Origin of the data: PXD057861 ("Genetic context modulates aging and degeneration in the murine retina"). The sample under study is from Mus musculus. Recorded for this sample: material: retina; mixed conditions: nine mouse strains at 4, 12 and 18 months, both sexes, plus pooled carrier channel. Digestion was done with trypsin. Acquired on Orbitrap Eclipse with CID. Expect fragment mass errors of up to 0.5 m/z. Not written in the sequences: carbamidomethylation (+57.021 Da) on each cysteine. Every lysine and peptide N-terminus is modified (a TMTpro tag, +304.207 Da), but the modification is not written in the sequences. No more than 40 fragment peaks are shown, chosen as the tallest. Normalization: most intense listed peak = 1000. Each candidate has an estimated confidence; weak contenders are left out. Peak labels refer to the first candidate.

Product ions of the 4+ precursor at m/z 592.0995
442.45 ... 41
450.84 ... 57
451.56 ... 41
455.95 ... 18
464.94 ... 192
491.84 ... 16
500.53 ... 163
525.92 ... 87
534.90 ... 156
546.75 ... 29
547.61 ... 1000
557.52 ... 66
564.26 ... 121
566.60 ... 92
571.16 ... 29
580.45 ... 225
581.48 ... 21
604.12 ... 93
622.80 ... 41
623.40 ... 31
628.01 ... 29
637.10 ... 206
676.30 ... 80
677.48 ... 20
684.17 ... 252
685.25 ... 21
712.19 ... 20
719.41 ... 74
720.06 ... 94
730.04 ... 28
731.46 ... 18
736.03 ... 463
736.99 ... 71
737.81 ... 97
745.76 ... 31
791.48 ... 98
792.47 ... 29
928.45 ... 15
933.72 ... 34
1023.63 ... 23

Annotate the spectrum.
442.45 is y_2++, 451.56 is y_1, 464.94 is b_5++, 500.53 is b_6++, 525.92 is y_8+++, 547.61 is y_4++ or b_2, 564.26 is y_9+++, 580.45 is b_7++, 604.12 is y_5++, 637.10 is b_8++, 684.17 is y_6++, 791.48 is b_4, 792.47 is b_4 iso1, 928.45 is b_5

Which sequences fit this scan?
LEEDHACIPIKK
Conf.: high, 99%
Other contenders: nothing close

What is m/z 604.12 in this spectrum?
Identity of m/z 604.12: y_5++ - the last 5 residues (IPIKK), charge 2+.